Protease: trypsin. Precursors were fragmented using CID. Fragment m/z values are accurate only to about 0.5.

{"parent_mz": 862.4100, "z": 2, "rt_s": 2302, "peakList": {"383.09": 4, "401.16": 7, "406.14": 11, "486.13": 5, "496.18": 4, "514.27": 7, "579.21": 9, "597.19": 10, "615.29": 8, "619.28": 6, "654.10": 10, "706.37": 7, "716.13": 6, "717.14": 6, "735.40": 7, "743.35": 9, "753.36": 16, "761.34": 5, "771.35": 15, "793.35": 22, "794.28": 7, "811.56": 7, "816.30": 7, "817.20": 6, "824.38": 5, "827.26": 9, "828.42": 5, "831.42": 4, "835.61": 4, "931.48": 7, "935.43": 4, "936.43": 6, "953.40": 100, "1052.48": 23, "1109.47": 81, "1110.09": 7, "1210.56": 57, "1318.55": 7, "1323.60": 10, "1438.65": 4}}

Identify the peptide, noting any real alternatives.
* SPTDLTGVC[+57.0215]SSNVSATK	99%

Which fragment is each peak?
* 383.09 = b4-H2O
* 401.16 = b4
* 406.14 = y4
* 486.13 = a5
* 496.18 = b5-H2O
* 514.27 = b5
* 597.19 = b6-H2O
* 615.29 = b6
* 619.28 = y6
* 706.37 = y7
* 743.35 = a8
* 753.36 = b8-H2O
* 761.34 = y15-H2O(2+)
* 771.35 = b8
* 793.35 = y8
* 794.28 = y8 isotope
* 931.48 = b9
* 935.43 = y9-H2O
* 936.43 = y9-NH3
* 953.40 = y9
* 1052.48 = y10
* 1109.47 = y11
* 1210.56 = y12
* 1318.55 = b13
* 1323.60 = y13
* 1438.65 = y14

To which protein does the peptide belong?
Centriolar coiled-coil protein of 110 kDa (Ccp110, Q7TSH4, Mus musculus), residues 426 to 442.